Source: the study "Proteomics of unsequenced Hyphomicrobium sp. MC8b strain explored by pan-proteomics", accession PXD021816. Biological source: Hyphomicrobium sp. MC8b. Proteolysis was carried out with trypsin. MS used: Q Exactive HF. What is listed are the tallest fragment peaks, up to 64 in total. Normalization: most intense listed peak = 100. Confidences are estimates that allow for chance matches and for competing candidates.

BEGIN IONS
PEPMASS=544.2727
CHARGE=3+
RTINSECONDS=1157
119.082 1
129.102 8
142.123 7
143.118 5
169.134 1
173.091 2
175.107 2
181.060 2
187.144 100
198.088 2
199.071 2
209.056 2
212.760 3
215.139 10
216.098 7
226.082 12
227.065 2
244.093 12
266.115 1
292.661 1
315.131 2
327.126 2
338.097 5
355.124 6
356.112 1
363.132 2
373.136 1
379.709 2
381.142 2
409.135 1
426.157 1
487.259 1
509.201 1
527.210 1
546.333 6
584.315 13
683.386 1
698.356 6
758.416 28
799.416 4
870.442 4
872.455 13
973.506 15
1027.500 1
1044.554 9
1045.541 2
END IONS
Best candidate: TIENEASNPDRTKVG, 0.90
Molecular formula: C66H111N21O27
Error: +0.3 ppm
Explained intensity: 57%
Bond coverage: 4 of 14
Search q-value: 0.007
Fragment matches: 175.11 -> y2, 187.14 -> a2, 215.14 -> b2, 216.10 -> int. EN-CO, 226.08 -> int. EN-H2O, 244.09 -> int. EN, 315.13 -> int. NEA, 355.12 -> int. ENE-H2O, 373.14 -> int. ENE, 487.26 -> y9²⁺, 973.51 -> y9, 1027.50 -> y10-NH3, 1044.55 -> y10